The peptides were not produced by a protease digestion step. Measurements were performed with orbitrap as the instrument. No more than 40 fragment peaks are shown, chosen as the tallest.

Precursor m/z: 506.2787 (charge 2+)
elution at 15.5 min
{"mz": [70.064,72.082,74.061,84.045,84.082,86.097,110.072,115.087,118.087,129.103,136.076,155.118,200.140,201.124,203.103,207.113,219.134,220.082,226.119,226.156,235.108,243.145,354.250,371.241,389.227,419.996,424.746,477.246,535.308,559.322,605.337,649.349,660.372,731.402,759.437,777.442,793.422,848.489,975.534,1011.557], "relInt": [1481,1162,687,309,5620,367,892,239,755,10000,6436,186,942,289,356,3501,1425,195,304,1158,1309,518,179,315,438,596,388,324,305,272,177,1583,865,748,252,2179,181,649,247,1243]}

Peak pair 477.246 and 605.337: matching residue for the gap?
The interval measures 128.091 and matches lysine (K), residue mass 128.095.

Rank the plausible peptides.
YAKNKSTTV
Posterior probability: 99%
Next best: none

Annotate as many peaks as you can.
immonium V = 72.082; immonium T = 74.061; immonium K-NH3 = 84.082; y1 = 118.087; immonium Y = 136.076; AK internal = 200.140; y2-H2O = 201.124; TT internal = 203.103; a2 = 207.113; y2 = 219.134; b2 = 235.108; KN internal = 243.145; KNK internal = 371.241; y7(2+) = 389.227; y8(2+) = 424.746; b4 = 477.246; y5 = 535.308; b5 = 605.337; y6 = 649.349; y7-H2O = 759.437; y7 = 777.442; b7 = 793.422; y8 = 848.489